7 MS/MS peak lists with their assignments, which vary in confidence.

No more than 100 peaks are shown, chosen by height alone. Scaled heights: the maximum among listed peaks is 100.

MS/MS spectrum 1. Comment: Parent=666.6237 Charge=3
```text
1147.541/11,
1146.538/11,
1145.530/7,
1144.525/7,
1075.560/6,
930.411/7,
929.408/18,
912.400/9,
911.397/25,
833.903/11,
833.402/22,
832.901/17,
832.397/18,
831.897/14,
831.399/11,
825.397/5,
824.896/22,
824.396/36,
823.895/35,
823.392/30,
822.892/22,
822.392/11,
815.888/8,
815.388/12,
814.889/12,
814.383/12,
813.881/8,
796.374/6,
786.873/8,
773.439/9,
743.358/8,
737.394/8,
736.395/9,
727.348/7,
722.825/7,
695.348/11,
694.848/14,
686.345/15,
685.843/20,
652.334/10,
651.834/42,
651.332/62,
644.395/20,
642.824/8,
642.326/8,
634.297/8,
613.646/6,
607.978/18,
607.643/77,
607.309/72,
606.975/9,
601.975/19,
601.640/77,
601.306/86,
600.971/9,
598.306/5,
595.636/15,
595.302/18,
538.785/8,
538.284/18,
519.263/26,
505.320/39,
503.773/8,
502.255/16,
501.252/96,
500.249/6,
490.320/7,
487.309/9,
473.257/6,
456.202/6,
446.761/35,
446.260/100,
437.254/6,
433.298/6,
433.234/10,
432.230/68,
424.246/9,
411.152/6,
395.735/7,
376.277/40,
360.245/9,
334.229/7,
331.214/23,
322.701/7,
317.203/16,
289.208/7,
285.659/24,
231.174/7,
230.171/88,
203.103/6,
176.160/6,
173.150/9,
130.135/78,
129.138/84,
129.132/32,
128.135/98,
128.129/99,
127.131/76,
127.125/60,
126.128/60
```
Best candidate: [+229.1629]-SDS[+79.9663]PES[+79.9663]DTEREK[+229.1629] [0.95]; or [+229.1629]-SDS[+79.9663]PESDT[+79.9663]EREK[+229.1629] [0.05]
Calculated mass: 1996.8434 Da | Mass error: +3.0 ppm | Matched intensity: 56% | Precursor neutral mass: 1996.849 Da
Ions assigned for the first candidate: 126.128 is reporter, 127.125 is reporter, 127.131 is reporter, 128.129 is reporter, 128.135 is reporter, 129.132 is reporter, 129.138 is reporter, 130.135 is reporter, 230.171 is cleaved tag, 231.174 is cleaved tag isotope, 289.208 is a1, 317.203 is b1, 322.701 is y3-NH3^2, 331.214 is y3^2, 376.277 is y1, 395.735 is y4^2, 432.230 is b2, 433.234 is b2 isotope, 437.254 is y5-H2O^2, 446.260 is y5^2, 446.761 is y5^2 isotope, 487.309 is y2-H2O, 501.252 is b3-H3PO4, 502.255 is b3-H3PO4 isotope, 503.773 is y6^2, 505.320 is y2, 538.284 is y7-H3PO4^2, 538.785 is y7-H3PO4^2 isotope, 598.306 is b4-H3PO4, 644.395 is y3-NH3, 651.332 is y9-H3PO4^2, 651.834 is y9-H3PO4^2 isotope, 652.334 is y9-H3PO4^2 2nd isotope, 727.348 is b5-H3PO4, 773.439 is y4-NH3, 1075.560 is y7-H3PO4

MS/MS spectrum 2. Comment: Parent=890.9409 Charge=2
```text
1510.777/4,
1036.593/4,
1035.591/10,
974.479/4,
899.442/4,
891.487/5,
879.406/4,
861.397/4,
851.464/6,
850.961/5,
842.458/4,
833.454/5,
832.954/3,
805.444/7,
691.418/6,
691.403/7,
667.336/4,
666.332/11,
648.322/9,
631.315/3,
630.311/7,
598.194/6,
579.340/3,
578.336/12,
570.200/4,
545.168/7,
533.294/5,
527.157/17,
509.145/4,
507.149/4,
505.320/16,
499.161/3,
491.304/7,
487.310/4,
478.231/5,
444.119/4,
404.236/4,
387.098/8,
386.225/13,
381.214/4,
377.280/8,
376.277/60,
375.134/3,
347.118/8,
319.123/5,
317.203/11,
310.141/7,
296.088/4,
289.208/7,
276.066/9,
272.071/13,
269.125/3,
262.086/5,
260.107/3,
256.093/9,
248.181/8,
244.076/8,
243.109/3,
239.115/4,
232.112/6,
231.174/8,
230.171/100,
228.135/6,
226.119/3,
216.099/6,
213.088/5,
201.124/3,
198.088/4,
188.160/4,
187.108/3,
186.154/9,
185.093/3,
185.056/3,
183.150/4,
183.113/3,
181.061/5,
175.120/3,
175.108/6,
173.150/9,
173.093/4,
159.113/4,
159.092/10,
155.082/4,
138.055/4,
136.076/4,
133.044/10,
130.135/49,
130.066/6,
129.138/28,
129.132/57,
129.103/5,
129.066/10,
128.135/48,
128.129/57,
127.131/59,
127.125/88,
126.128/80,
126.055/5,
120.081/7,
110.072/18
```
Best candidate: [+229.1629]-SSFDGS[+79.9663]SLLSDK[+229.1629] [0.45]; or [+229.1629]-SS[+79.9663]FDGSSLLSDK[+229.1629] [0.30]; or [+229.1629]-SSFDGSS[+79.9663]LLSDK[+229.1629] [0.20]
Precursor neutral mass: 1779.867 Da
Ions assigned for the first candidate: 120.081 is immonium F, 126.128 is reporter, 127.125 is reporter, 127.131 is reporter, 128.129 is reporter, 128.135 is reporter, 129.132 is reporter, 129.138 is reporter, 130.135 is reporter, 230.171 is cleaved tag, 231.174 is cleaved tag isotope, 289.208 is a1, 317.203 is b1, 376.277 is y1, 377.280 is y1 isotope, 386.225 is b2-H2O, 404.236 is b2, 491.304 is y2, 533.294 is b3-H2O, 578.336 is y3, 579.340 is y3 isotope, 648.322 is b4-H2O, 666.332 is b4, 667.336 is b4 isotope, 691.418 is y4, 879.406 is b7-H3PO4

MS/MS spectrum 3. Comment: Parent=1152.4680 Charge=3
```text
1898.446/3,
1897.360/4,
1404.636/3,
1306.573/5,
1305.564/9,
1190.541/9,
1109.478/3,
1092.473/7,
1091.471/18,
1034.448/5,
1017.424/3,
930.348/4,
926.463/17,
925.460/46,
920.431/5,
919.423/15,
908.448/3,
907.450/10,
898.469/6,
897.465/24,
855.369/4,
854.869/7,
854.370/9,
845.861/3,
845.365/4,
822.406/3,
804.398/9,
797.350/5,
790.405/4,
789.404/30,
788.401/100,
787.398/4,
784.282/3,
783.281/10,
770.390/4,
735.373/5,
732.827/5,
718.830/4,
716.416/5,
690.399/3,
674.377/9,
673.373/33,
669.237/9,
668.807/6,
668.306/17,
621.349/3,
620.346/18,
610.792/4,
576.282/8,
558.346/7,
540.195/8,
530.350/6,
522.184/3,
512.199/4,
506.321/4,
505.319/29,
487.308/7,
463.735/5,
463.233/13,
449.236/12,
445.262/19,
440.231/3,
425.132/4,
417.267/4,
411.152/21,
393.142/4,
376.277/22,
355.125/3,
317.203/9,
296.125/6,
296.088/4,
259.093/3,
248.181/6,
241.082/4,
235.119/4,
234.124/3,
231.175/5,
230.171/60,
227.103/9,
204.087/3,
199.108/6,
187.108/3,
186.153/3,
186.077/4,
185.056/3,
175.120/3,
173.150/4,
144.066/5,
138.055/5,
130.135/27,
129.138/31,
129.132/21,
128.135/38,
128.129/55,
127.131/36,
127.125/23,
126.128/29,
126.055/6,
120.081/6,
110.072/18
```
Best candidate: [+229.1629]-SQLDDHPES[+79.9663]DEENFVDVGDDS[+79.9663]DDEK[+229.1629] selected as M+1 [0.99]
Calculated mass: 3453.3700 Da | Matched intensity: 84% | Precursor neutral mass: 3454.382 Da (M+1 peak)
Ions assigned: 110.072 is immonium H, 120.081 is immonium F, 126.128 is reporter, 127.125 is reporter, 127.131 is reporter, 128.129 is reporter, 128.135 is reporter, 129.132 is reporter, 129.138 is reporter, 130.135 is reporter, 199.108 is int PE-CO, 227.103 is int PE, 230.171 is cleaved tag, 231.175 is cleaved tag isotope, 235.119 is int HP, 241.082 is int EE-H2O, 259.093 is int EE, 317.203 is b1, 376.277 is y1, 417.267 is a2, 445.262 is b2, 463.233 is b6^2, 463.735 is b6^2 isotope, 487.308 is y2-H2O, 505.319 is y2, 506.321 is y2 isotope, 530.350 is a3, 558.346 is b3, 576.282 is b8^2, 610.792 is b9-H3PO4^2, 620.346 is y3, 621.349 is y3 isotope, 668.306 is b10-H3PO4^2, 668.807 is b10-H3PO4^2 isotope, 673.373 is b4, 674.377 is b4 isotope, 732.827 is b11-H3PO4^2, 735.373 is y4, 770.390 is b5-H2O, 788.401 is b5, 789.404 is b5 isotope, 790.405 is b5 2nd isotope, 797.350 is b12-H3PO4^2, 804.398 is y5-H3PO4, 854.370 is b13-H3PO4^2, 854.869 is b13-H3PO4^2 isotope, 855.369 is b13-H3PO4^2 2nd isotope, 897.465 is a6, 898.469 is a6 isotope, 907.450 is b6-H2O, 908.448 is b6-H2O isotope, 919.423 is y6-H3PO4, 920.431 is y6-H3PO4 isotope, 925.460 is b6, 926.463 is b6 isotope, 1034.448 is y7-H3PO4, 1091.471 is y8-H3PO4, 1092.473 is y8-H3PO4 isotope, 1190.541 is y9-H3PO4, 1305.564 is y10-H3PO4, 1306.573 is y10-H3PO4 isotope, 1404.636 is y11-H3PO4

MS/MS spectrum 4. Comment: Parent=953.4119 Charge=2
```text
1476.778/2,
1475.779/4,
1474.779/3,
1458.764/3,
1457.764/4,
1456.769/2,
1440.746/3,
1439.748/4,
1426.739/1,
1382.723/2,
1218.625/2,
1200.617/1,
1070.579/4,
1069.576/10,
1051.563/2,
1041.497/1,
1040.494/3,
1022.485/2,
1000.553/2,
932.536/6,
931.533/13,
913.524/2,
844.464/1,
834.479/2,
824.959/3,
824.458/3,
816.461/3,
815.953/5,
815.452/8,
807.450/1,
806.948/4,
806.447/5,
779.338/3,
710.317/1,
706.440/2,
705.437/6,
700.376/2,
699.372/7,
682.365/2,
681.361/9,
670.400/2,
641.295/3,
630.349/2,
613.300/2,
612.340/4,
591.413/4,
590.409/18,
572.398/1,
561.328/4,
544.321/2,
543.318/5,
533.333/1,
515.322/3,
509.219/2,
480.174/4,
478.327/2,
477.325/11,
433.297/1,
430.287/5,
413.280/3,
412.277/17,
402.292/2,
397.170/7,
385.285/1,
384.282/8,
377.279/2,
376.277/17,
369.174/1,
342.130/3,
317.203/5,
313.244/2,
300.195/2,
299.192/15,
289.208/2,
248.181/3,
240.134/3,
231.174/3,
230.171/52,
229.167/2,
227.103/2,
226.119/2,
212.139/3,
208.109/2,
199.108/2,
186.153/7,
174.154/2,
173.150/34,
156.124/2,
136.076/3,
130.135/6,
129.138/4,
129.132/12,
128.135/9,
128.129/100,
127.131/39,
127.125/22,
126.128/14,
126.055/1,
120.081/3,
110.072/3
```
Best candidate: [+229.1629]-S[+79.9663]LMS[+79.9663]S[+79.9663]PEDLTK[+229.1629] [0.99]
Calculated mass: 1904.8051 Da | Mass error: +2.2 ppm | Matched intensity: 62% | Precursor neutral mass: 1904.809 Da
Ions assigned: 126.128 is reporter, 127.125 is reporter, 127.131 is reporter, 128.129 is reporter, 128.135 is reporter, 129.132 is reporter, 129.138 is reporter, 130.135 is reporter, 230.171 is cleaved tag, 231.174 is cleaved tag isotope, 342.130 is int PED, 369.174 is a1, 376.277 is y1, 377.279 is y1 isotope, 397.170 is b1, 412.277 is b2-H3PO4, 413.280 is b2-H3PO4 isotope, 477.325 is y2, 478.327 is y2 isotope, 543.318 is b3-H3PO4, 544.321 is b3-H3PO4 isotope, 572.398 is y3-H2O, 590.409 is y3, 591.413 is y3 isotope, 613.300 is a3, 641.295 is b3, 705.437 is y4, 706.440 is y4 isotope, 710.317 is b4-H3PO4, 834.479 is y5, 913.524 is y6-H2O, 931.533 is y6, 932.536 is y6 isotope, 1000.553 is y7-H3PO4

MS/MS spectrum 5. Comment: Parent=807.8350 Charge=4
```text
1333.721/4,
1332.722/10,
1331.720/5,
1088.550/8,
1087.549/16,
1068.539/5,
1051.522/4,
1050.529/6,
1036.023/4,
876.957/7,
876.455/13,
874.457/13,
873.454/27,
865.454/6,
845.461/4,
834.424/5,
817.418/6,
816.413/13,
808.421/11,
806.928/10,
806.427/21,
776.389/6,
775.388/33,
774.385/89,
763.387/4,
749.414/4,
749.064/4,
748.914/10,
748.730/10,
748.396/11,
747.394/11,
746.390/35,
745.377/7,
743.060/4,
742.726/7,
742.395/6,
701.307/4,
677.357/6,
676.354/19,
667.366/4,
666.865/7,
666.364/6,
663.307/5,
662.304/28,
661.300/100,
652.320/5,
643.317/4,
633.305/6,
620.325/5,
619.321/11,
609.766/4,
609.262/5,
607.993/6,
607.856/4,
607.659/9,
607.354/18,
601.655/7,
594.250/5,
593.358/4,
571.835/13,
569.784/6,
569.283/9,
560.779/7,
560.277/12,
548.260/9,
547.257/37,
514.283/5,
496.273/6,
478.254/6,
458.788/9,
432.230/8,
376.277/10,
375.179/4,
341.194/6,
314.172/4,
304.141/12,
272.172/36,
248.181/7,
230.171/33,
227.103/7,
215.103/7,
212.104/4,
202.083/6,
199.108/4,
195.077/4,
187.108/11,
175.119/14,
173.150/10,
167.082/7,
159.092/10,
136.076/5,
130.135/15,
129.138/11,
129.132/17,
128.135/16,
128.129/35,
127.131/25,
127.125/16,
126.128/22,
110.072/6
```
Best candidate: [+229.1629]-SDDNLVVDVSNEDPS[+79.9663]S[+79.9663]PHASPTHS[+79.9663]PR [0.55]; or [+229.1629]-SDDNLVVDVS[+79.9663]NEDPSS[+79.9663]PHASPTHS[+79.9663]PR [0.20]; or [+229.1629]-SDDNLVVDVSNEDPS[+79.9663]S[+79.9663]PHAS[+79.9663]PTHSPR [0.10]
Precursor neutral mass: 3227.311 Da
Ions assigned for the first candidate: 110.072 is immonium H, 126.128 is reporter, 127.125 is reporter, 127.131 is reporter, 128.129 is reporter, 128.135 is reporter, 129.132 is reporter, 129.138 is reporter, 130.135 is reporter, 175.119 is y1, 187.108 is int VS, 199.108 is int PT, 202.083 is int SN, 215.103 is int VD, 230.171 is cleaved tag, 272.172 is y2, 314.172 is int VVD, 341.194 is y3-H3PO4, 432.230 is b2, 478.254 is y4-H3PO4, 547.257 is b3, 548.260 is b3 isotope, 633.305 is a4, 661.300 is b4, 662.304 is b4 isotope, 663.307 is b4 2nd isotope, 676.354 is y6-H3PO4, 677.357 is y6-H3PO4 isotope, 746.390 is a5, 747.394 is a5 isotope, 763.387 is y7-H3PO4, 774.385 is b5, 775.388 is b5 isotope, 776.389 is b5 2nd isotope, 834.424 is y8-H3PO4, 845.461 is a6, 873.454 is b6, 874.457 is b6 isotope, 1068.539 is y10-H3PO4, 1087.549 is b8, 1088.550 is b8 isotope

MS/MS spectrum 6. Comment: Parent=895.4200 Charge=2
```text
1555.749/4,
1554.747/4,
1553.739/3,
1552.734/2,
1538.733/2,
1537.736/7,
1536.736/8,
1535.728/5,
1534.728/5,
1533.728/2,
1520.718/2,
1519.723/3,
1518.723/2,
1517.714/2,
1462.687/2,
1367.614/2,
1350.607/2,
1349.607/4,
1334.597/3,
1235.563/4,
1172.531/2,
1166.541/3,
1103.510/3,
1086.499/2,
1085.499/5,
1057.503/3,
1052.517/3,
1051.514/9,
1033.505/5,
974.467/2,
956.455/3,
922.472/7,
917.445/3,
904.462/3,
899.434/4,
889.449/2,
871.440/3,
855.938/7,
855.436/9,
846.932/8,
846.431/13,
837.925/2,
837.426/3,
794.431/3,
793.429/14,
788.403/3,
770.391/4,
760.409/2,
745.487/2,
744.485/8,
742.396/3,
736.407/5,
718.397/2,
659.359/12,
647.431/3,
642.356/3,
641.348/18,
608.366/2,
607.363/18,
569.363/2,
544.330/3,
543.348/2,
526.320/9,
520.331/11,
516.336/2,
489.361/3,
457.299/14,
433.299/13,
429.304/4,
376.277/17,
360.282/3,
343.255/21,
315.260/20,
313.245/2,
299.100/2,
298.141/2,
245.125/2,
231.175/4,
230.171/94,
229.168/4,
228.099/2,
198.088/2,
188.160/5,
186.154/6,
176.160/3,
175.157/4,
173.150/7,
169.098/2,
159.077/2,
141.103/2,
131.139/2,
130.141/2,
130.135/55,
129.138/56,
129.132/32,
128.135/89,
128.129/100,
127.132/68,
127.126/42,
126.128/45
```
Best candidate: [+229.1629]-LNS[+79.9663]DEEGESSGK[+229.1629] [0.99]
Calculated mass: 1788.8184 Da | Mass error: +3.9 ppm | Matched intensity: 81% | Precursor neutral mass: 1788.825 Da
Ions assigned: 126.128 is reporter, 127.126 is reporter, 127.132 is reporter, 128.129 is reporter, 128.135 is reporter, 129.132 is reporter, 129.138 is reporter, 130.135 is reporter, 130.141 is reporter, 131.139 is reporter, 230.171 is cleaved tag, 231.175 is cleaved tag isotope, 315.260 is a1, 343.255 is b1, 376.277 is y1, 429.304 is a2, 433.299 is y2, 457.299 is b2, 520.331 is y3, 526.320 is b3-H3PO4, 607.363 is y4, 608.366 is y4 isotope, 641.348 is b4-H3PO4, 642.356 is b4-H3PO4 isotope, 718.397 is y5-H2O, 736.407 is y5, 770.391 is b5-H3PO4, 793.429 is y6, 794.431 is y6 isotope, 846.431 is parent-H3PO4^2, 846.932 is parent-H3PO4^2 isotope, 899.434 is b6-H3PO4, 904.462 is y7-H2O, 922.472 is y7, 956.455 is b7-H3PO4, 1033.505 is y8-H2O, 1051.514 is y8, 1052.517 is y8 isotope, 1085.499 is b8-H3PO4, 1086.499 is b8-H3PO4 isotope, 1166.541 is y9, 1172.531 is b9-H3PO4, 1235.563 is y10-H3PO4, 1349.607 is y11-H3PO4, 1350.607 is y11-H3PO4 isotope

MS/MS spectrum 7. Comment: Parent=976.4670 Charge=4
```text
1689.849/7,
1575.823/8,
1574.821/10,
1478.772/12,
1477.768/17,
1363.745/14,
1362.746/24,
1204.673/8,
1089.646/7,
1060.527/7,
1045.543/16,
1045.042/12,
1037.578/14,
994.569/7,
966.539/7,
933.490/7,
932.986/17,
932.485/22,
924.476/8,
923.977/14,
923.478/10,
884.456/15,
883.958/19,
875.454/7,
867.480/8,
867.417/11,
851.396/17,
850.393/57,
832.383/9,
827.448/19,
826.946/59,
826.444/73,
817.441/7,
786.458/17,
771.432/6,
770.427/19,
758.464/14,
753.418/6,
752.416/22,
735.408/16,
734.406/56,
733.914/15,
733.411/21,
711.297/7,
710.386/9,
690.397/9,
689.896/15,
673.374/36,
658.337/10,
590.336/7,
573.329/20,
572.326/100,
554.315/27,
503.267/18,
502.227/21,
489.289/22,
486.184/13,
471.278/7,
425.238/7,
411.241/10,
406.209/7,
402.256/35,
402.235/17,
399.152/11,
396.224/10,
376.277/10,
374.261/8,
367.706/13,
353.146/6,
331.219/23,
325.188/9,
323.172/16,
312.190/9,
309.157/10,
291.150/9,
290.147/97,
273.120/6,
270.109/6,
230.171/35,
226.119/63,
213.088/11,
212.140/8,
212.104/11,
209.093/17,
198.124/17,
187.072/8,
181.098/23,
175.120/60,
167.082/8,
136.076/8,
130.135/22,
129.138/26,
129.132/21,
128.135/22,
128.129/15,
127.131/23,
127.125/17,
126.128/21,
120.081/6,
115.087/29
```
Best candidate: not identified
Precursor neutral mass: 3901.839 Da

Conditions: Biological source: Mus musculus. The study examines signaling changes underlying beta-cell dysfunction in obese diabetic db/db mice and their recovery toward a normal phenotype when moved from a hyperglycemic to a euglycemic environment. Pancreatic islets from db/db and wild-type mice were profiled by TMT-based quantitative phosphoproteomics and sialylated N-glycopeptide proteomics.